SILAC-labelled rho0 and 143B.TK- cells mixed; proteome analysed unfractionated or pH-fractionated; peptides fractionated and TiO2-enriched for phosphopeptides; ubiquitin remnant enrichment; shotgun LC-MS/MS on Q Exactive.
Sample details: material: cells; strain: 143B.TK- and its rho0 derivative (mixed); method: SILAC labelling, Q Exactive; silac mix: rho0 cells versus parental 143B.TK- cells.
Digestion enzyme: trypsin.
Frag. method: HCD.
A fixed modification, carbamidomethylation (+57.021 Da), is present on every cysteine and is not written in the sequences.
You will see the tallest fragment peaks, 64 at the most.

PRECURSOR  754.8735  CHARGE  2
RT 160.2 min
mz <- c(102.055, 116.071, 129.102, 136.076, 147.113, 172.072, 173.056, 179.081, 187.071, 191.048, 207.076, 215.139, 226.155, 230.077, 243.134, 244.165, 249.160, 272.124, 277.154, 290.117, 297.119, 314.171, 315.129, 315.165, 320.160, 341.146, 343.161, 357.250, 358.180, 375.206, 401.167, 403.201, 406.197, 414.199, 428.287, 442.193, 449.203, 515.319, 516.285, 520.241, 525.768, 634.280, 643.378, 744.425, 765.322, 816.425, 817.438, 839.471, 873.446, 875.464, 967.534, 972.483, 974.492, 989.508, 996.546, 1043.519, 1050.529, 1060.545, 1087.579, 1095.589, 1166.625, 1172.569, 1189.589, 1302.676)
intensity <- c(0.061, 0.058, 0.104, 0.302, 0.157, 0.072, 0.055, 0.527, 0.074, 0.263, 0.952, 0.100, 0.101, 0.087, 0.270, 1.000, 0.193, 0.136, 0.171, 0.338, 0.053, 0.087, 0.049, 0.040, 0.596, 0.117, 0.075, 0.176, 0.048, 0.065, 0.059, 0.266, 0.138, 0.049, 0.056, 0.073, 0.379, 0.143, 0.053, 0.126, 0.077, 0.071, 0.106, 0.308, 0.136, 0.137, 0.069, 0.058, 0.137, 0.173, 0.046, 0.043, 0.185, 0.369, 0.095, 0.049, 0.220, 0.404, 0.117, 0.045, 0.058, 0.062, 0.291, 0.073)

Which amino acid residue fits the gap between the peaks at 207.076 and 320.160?
The spacing of 113.084 matches leucine or isoleucine (L/I), whose residue mass is 113.084.

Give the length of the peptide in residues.
The peptide is 13 residues long.

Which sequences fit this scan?
1) (+43.01)-YLEANMTQSALPK (0.99)

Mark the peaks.
102.055 [imm E], 129.102 [y1-H2O], 136.076 [imm Y], 147.113 [y1], 179.081 [a1], 207.076 [b1], 215.139 [int LE-CO], 226.155 [y2-H2O], 243.134 [int LE], 244.165 [y2], 297.119 [int EAN-H2O], 314.171 [int LEA], 315.129 [int EAN], 320.160 [b2], 357.250 [y3], 428.287 [y4], 449.203 [b3], 515.319 [y5], 520.241 [b4], 634.280 [b5], 643.378 [y6], 744.425 [y7], 765.322 [b6], 875.464 [y8], 972.483 [y9-NH3], 989.508 [y9], 1043.519 [y10-NH3], 1060.545 [y10], 1172.569 [y11-NH3], 1189.589 [y11], 1302.676 [y12]

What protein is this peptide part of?
Obg-like ATPase 1 (OLA1, Q9NTK5), residues 282 to 294.

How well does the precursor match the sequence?
With a calculated m/z of 754.8743, the error comes to -1.1 ppm.